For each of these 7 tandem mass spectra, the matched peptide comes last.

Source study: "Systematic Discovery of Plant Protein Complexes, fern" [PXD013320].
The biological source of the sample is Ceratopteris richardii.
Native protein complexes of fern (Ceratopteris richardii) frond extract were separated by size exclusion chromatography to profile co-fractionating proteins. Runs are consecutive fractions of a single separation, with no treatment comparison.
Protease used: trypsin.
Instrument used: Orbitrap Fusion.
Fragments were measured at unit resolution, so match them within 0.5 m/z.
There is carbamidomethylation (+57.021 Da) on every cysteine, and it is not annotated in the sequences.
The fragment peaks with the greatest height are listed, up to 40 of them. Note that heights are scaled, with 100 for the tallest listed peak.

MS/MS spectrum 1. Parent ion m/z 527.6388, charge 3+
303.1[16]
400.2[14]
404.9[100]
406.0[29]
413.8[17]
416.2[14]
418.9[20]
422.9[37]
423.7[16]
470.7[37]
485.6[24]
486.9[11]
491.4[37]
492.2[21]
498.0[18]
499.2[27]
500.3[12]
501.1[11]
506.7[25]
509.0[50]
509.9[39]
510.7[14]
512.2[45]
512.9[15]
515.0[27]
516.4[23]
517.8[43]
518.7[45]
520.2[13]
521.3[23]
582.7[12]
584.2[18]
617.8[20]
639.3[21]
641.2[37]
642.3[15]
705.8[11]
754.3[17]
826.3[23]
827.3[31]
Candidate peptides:
1. AVSNVQDIIGPALVGK | near certain, 99%
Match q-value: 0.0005 | Measured neutral mass: 1579.895 Da
Explained peaks: {"y3": 303.1, "y4": 416.2, "y6": 584.2, "y7": 641.2, "y8": 754.3, "y14(2+)": 705.8, "b8": 827.3, "b9(2+)": 470.7, "b10(2+)": 499.2, "y7+i": 642.3}

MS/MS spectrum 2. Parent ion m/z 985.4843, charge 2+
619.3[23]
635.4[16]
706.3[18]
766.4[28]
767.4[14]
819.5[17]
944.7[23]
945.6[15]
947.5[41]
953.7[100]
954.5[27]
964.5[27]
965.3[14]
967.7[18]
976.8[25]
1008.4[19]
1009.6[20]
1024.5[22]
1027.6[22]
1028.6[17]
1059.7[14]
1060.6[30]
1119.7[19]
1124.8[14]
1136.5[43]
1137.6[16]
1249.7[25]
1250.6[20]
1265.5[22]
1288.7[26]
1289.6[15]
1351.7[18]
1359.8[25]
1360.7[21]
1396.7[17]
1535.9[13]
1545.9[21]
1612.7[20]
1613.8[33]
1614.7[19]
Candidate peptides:
1. M(ox)PIDTFIQELFSEDLR | very likely, 90%
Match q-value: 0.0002 | Measured neutral mass: 1968.954 Da
Explained peaks: {"y5": 619.3, "y6": 766.4, "y8": 1008.4, "y9": 1136.5, "y10": 1249.7, "y11": 1396.7, "y13": 1612.7, "b11": 1351.7, "precursor-H2O(2+)": 976.8, "y6+i": 767.4, "y9+i": 1137.6, "y10+i": 1250.6}

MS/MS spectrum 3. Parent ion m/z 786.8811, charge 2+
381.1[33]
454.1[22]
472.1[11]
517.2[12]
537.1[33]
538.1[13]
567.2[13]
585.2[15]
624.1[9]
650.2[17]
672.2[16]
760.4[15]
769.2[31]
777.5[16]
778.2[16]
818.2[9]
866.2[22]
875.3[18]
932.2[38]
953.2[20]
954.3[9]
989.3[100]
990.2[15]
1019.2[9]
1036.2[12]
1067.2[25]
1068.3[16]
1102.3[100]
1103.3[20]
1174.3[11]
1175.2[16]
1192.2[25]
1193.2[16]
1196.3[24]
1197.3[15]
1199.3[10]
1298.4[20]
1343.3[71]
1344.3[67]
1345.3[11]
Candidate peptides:
1. TQFENSSEIGVFSK | near certain, 99%
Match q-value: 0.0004 | Measured neutral mass: 1571.748 Da
Explained peaks: {"y3": 381.1, "y5": 537.1, "y6": 650.2, "y8": 866.2, "y9": 953.2, "y10": 1067.2, "y11": 1196.3, "y12": 1343.3, "y12(2+)": 672.2, "b9": 1036.2, "b11": 1192.2, "b9-NH3": 1019.2, "b11-H2O": 1174.3, "b11-NH3": 1175.2, "precursor-H2O(2+)": 777.5, "y5+i": 538.1, "y9+i": 954.3, "y10+i": 1068.3, "b11+i": 1193.2, "y11+i": 1197.3, "y12+i": 1344.3}

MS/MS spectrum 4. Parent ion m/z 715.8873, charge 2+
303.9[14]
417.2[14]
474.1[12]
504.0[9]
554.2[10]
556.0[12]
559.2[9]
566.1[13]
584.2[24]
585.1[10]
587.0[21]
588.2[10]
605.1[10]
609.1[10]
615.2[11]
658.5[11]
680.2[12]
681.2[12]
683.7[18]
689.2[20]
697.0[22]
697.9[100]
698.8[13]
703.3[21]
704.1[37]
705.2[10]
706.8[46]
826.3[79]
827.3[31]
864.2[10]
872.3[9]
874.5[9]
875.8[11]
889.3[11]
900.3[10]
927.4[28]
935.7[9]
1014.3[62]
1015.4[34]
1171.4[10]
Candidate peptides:
1. DGMISTPAVSAIIR | very likely, 90%
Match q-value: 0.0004 | Measured neutral mass: 1429.760 Da
Explained peaks: {"y5": 559.2, "y8": 826.3, "y9": 927.4, "y10": 1014.3, "b3": 303.9, "b4": 417.2, "b5": 504.0, "b6": 605.1, "b9": 872.3, "b6-H2O": 587.0, "y6 or y13(2+)": 658.5, "precursor-H2O(2+)": 706.8, "b6-H2O+i": 588.2, "y8+i": 827.3, "y10+i": 1015.4}

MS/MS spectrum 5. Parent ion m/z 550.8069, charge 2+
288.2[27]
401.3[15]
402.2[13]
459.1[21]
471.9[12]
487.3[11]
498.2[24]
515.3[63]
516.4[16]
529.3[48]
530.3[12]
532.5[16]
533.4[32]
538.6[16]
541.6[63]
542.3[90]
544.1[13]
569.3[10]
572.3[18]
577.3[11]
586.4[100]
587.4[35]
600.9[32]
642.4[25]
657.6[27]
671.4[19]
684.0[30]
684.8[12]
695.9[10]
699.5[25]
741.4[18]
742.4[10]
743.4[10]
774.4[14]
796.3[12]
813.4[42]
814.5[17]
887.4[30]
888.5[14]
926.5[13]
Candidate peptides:
1. TGENLANLLR | near certain, 99%
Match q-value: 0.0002 | Measured neutral mass: 1099.599 Da
Explained peaks: {"y3": 401.3, "y4": 515.3, "y5": 586.4, "y6": 699.5, "y8(2+)": 471.9, "b4": 402.2, "b9": 926.5, "b5-NH3": 498.2, "b6-NH3": 569.3, "b8-NH3": 796.3, "a5": 487.3, "y2 or b3": 288.2, "y7 or b8": 813.4, "precursor-H2O(2+)": 541.6, "y4+i": 516.4, "y5+i": 587.4}

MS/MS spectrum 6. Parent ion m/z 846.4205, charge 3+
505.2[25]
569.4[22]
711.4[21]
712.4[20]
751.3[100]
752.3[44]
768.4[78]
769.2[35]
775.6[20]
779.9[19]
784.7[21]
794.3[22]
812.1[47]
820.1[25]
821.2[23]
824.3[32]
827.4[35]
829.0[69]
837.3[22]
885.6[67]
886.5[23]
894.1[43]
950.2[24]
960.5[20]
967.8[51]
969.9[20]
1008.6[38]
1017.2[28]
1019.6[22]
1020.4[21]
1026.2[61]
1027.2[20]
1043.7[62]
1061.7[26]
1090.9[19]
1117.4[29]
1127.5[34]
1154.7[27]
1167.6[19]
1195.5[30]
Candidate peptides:
1. VLYEVFPM(ox)SFLVEQAGGMAFTGK | very likely, 90%
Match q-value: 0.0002 | Measured neutral mass: 2536.240 Da
Explained peaks: {"y7": 711.4, "y8": 768.4, "y12": 1195.5, "y17(2+)": 894.1, "y18(2+)": 967.8, "y19(2+)": 1017.2, "b4": 505.2, "b6": 751.3, "b15(2+)": 885.6, "b19(2+)": 1043.7, "b20(2+)": 1117.4, "b21(2+)": 1167.6, "b6+i": 752.3, "y8+i": 769.2}

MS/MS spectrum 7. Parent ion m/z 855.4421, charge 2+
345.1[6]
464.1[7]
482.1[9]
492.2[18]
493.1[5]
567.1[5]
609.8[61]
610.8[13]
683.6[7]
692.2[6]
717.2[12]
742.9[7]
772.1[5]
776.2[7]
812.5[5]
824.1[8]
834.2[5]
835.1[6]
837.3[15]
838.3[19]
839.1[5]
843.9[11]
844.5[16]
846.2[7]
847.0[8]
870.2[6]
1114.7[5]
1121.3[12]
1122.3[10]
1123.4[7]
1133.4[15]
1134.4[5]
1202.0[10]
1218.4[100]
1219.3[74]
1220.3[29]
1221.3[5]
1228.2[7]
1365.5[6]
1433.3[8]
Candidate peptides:
1. TENFPPGTSVVVSFTK | very likely, 90%
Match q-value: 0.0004 | Measured neutral mass: 1708.870 Da
Explained peaks: {"y4": 482.1, "y11": 1121.3, "y12": 1218.4, "y12(2+)": 609.8, "y13": 1365.5, "b3": 345.1, "b4": 492.2, "b7": 742.9, "b12": 1228.2, "precursor-H2O(2+)": 846.2, "precursor-NH3(2+)": 847.0, "b4+i": 493.1, "y11+i": 1122.3, "y12+i": 1219.3}